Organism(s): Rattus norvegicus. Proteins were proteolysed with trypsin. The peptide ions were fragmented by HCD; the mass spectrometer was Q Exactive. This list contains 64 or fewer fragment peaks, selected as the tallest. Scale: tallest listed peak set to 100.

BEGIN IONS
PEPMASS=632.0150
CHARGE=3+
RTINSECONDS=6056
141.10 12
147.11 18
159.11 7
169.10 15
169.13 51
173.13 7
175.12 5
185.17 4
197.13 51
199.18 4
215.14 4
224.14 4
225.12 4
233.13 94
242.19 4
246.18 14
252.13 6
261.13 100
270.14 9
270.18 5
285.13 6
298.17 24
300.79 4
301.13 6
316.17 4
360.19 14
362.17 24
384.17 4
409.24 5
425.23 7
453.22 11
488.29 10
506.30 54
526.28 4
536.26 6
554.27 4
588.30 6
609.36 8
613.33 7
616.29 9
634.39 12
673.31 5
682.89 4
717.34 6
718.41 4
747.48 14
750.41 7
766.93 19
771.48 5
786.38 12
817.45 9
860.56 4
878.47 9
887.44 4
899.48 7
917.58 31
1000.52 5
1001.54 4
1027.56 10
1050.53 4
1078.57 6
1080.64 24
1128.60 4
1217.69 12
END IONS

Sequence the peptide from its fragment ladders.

The precursor at m/z 632.0150 with charge 3+ has a neutral mass of 1893.023 Da.

Stepping through the y ions from the C-terminus, beginning from water plus a proton (19.018):
y1 147.11: +128.09 = K
y2 246.18: +99.07 = V
y3 409.24: +163.06 = Y
y4 506.30: +97.06 = P
y5 634.39: +128.09 = K
y6 747.48: +113.09 = L/I
y7 860.56: +113.08 = L/I
y8 917.58: +57.02 = G
y9 1080.64: +163.06 = Y
y10 1217.69: +137.05 = H
Last y ion to MH+: 676.34 = a stretch of undetermined residues

b ladder, starting at 1.007 for a proton, read from the N-terminus:
b2 261.13: +260.12 = perhaps L/I + M(+15.99), or P + Y (order unknown)
b3 362.17: +101.04 = T

Between the cleavages of b 362.17 and y 1217.69, by the precursor mass: 315.18 = a stretch of undetermined residues

What the steps support is <260.12>T<315.18>HYGLLKPYVK; they leave the rest open. Read L as L or I.

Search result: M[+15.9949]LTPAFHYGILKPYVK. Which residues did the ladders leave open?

M[+15.9949]L weighs 260.119, for the gap of 260.12.
PAF weighs 315.158, for the gap of 315.18.
Whole peptide: calculated 1893.022 Da, measured 1893.023.

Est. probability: 0.99
Identified fragments: 147.11 y1, 246.18 y2, 409.24 y3, 506.30 y4, 634.39 y5, 747.48 y6, 860.56 y7, 917.58 y8, 1080.64 y9, 1217.69 y10, 609.36 y10^2, 682.89 y11^2, 718.41 y12^2, 766.93 y13^2, 817.45 y14^2, 261.13 b2, 362.17 b3, 488.29 y4-H2O, 197.13 b2-CH4SO, 298.17 b3-CH4SO, 613.33 b6-CH4SO, 233.13 a2, 141.10 int. PA-CO, 169.10 int. PA, 215.14 int. LT, 242.19 int. LK, 252.13 int. TPA-H2O, 270.14 int. TPA, 285.13 int. FH, 301.13 int. HY, 316.17 int. PAF, 360.19 int. PYV, 453.22 int. PAFH, 616.29 int. PAFHY, 673.31 int. PAFHYG